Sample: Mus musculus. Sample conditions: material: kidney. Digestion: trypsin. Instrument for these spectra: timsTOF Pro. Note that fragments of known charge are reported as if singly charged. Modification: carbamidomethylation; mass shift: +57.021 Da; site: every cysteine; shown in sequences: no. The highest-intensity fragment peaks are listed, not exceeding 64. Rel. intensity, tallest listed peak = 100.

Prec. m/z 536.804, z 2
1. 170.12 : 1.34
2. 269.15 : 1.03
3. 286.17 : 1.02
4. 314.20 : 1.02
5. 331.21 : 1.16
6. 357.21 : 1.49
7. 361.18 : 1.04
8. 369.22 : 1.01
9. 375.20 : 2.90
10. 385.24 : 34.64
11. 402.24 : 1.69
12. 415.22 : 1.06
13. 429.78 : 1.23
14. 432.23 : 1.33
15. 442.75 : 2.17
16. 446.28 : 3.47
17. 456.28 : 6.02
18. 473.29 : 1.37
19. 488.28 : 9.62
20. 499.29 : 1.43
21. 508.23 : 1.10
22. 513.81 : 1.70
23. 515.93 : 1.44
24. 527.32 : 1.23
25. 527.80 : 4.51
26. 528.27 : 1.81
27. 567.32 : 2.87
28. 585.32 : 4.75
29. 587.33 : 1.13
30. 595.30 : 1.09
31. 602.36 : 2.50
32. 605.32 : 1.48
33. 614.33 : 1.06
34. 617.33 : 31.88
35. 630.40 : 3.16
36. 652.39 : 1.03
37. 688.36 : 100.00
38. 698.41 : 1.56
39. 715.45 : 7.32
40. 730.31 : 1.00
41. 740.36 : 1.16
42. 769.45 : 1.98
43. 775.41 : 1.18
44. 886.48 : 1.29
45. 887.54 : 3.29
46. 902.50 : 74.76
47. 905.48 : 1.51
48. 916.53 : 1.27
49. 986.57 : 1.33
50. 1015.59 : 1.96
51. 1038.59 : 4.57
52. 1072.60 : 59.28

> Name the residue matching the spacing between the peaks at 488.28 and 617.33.
The gap amounts to 129.05; the matching residue is glutamate (E) at residue mass 129.04.

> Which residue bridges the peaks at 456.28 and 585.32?
The distance between the peaks is 129.04, which fits the residue mass of glutamate (E), 129.04.

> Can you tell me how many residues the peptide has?
It contains 9 residues.

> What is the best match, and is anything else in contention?
GLK[hydroxyisobutyryl]AELAER 0.90

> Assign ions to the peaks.
y(3) +AER 375.20, y(4) +L 488.28, y(5) +E 617.33, y(6) +A 688.36, y(7) +K[hydroxyisobutyryl] 902.50, y(8) +L 1015.59, b(3) +GLK[hydroxyisobutyryl] 385.24, b(4) +A 456.28, b(5) +E 585.32, b(6) +L 698.41, b(7) +A 769.45, y(7)-H2O^2 442.75, y(8)-H2O^2 499.29, b(5)-H2O 567.32, prec-H2O^2 527.80, prec 1072.60, internal-K[hydroxyisobutyryl]AE 415.22

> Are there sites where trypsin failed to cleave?
No site was missed.

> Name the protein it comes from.
Heterogeneous nuclear ribonucleoprotein U-like protein 1 (Hnrnpul1, Q8VDM6), residues 24 to 32.